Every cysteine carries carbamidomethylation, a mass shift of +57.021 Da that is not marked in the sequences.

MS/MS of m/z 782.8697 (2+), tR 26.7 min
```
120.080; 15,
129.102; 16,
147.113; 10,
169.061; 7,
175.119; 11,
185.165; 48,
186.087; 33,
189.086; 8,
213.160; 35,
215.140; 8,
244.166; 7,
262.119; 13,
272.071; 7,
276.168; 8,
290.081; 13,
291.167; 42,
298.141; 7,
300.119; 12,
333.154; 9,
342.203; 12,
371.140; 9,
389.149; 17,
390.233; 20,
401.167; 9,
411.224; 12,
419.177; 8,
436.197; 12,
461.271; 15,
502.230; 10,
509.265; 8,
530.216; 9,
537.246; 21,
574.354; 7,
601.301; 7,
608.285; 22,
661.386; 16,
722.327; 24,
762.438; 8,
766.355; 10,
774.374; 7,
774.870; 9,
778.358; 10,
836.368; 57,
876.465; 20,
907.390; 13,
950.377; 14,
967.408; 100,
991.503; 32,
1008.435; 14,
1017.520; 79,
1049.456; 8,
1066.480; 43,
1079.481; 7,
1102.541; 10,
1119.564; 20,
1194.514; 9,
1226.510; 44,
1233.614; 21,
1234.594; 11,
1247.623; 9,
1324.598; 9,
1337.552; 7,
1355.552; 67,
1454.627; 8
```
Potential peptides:
- TSETEPSGDNLLSSK (confidence 90%)
Monoisotopic mass: 1563.7264 Da
Error: -1.0 ppm
Intensity explained: 15%
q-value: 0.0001
Species: Mus musculus
Order not shown by the fragments: T1-S2, P6-D9, N10-S14
Identified fragments: 147.113 y1, 661.386 y6, 1017.520 y10, 509.265 y10^2, 1247.623 y12, 189.086 b2, 419.177 b4, 129.102 y1-H2O, 300.119 b3-H2O, 401.167 b4-H2O, 530.216 b5-H2O

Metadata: organism=Mus musculus. Peptides were generated by digestion with trypsin. Acquisition: HCD on Orbitrap Exploris 480.